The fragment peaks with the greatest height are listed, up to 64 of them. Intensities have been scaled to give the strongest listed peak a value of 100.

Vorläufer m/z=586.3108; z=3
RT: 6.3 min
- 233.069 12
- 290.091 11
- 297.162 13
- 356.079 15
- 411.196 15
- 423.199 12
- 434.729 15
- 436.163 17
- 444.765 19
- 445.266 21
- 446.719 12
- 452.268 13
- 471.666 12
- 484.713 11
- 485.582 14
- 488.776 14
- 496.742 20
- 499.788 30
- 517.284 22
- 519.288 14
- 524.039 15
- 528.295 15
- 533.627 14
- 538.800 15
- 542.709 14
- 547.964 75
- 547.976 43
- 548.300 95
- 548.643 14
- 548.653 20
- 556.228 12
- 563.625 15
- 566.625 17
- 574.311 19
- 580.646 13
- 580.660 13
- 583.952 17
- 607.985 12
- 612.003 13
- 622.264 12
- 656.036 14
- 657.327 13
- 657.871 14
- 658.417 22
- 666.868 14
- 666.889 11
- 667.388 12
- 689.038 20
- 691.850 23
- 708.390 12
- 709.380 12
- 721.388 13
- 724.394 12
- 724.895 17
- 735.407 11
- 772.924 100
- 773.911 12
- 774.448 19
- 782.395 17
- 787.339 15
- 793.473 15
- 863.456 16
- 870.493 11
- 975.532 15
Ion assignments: 444.765 is y9++ | 975.532 is y10+ | 538.800 is y11++ | 666.868 is y13++ | 724.394 is y14++ | 772.924 is y15++ | 547.964 is y16+++ | 774.448 is y8-NH3+ | 870.493 is y9-H2O+ | 657.871 is y13-H2O++ | 445.266 is y9++ isotope | 548.300 is y16+++ isotope | 724.895 is y14++ isotope
Best match: DPPDQKTSPSGKSATLK
Conf.: 90%
Formula: C74H125N21O28
Theoretical neutral mass: 1755.9003 Da
Precursor error: +5.8 ppm
Bond coverage: 7 of 16
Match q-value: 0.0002
Protein: DNA repair nuclease/redox regulator APEX1 (Apex1, P28352)
Protein positions: 46-62
Residues the ladder does not order: Q5-K6, P9-K17

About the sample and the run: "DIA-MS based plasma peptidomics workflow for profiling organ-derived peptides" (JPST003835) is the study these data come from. The specimen is from Mus musculus. Sample conditions: material: liver; extract: endogenous peptide extract. Protease treatment was omitted before the peptides were measured. Measured on timsTOF HT.